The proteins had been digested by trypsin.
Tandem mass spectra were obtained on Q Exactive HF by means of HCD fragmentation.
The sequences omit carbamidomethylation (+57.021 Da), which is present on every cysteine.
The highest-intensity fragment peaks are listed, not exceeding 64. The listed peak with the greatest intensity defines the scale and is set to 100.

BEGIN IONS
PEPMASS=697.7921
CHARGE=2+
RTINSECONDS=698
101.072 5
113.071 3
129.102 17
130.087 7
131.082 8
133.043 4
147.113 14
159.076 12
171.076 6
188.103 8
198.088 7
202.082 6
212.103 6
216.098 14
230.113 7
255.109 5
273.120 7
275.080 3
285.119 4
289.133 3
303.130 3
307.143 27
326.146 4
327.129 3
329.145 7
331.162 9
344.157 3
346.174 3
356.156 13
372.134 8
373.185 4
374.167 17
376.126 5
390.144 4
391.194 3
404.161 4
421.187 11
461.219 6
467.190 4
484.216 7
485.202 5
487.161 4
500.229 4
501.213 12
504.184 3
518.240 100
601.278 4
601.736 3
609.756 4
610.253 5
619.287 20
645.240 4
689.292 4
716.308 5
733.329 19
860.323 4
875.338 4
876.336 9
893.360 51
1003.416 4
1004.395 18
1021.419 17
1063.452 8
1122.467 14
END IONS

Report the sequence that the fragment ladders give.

The precursor ion at m/z 697.7921 carries charge 2+, so its neutral mass is 1393.570 Da.

The y ions, taken from the C-terminus, build up from water plus a proton (19.018):
y1 147.113: +128.095 = K
y2 307.143: +160.030 = C(+57.02)
y3 421.187: +114.044 = N
y4 518.240: +97.053 = P
y5 619.287: +101.047 = T
y6 733.329: +114.042 = N
y7 893.360: +160.031 = C(+57.02)
y8 1021.419: +128.059 = Q
y9 1122.467: +101.048 = T
Gap from the last y ion to MH+: 272.11 = a stretch that the mass alone does not identify

The b series is read from the N-terminus and starts from a proton (1.007):
b2 159.076: +158.069 = a gap (could be A + S, or G + T, in either order)
b3 273.120: +114.044 = N
b4 374.167: +101.047 = T

Partial sequence: [158.069 Da]NTQCNTPNCK.

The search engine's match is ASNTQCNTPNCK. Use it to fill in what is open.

AS weighs 158.069, for the gap of 158.069.
The whole peptide comes to 1393.571 Da, against 1393.570 measured.

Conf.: 0.99
Peak identities: 147.11 [y_1]; 307.14 [y_2]; 421.19 [y_3]; 518.24 [y_4]; 619.29 [y_5]; 733.33 [y_6]; 893.36 [y_7]; 1021.42 [y_8]; 1122.47 [y_9]; 159.08 [b_2]; 273.12 [b_3]; 374.17 [b_4]; 129.10 [y_1-H2O]; 130.09 [y_1-NH3]; 289.13 [y_2-H2O]; 404.16 [y_3-NH3]; 500.23 [y_4-H2O]; 501.21 [y_4-NH3]; 601.28 [y_5-H2O]; 716.31 [y_6-NH3]; 876.34 [y_7-NH3]; 1003.42 [y_8-H2O]; 1004.40 [y_8-NH3]; 609.76 [y_10-H2O(2+)]; 255.11 [b_3-H2O]; 356.16 [b_4-H2O]; 484.22 [b_5-H2O]; 485.20 [b_5-NH3]; 860.32 [b_8-NH3]; 131.08 [a_2]; 346.17 [a_4]; 188.10 [internal NT-CO]; 198.09 [internal NT-H2O]; 202.08 [internal SN]; 212.10 [internal PN]; 216.10 [internal NT]; 230.11 [internal TQ]; 275.08 [internal CN]; 285.12 [internal SNT-H2O]; 303.13 [internal SNT]; 326.15 [internal NTQ-H2O]; 344.16 [internal NTQ]; 372.13 [internal PNC]; 376.13 [internal CNT]; 390.14 [internal TQC]; 504.18 [internal NTQC]; 101.07 [imm. Q]; 133.04 [imm. C(cam)]; 610.25 [y_10-H2O(2+) isotope]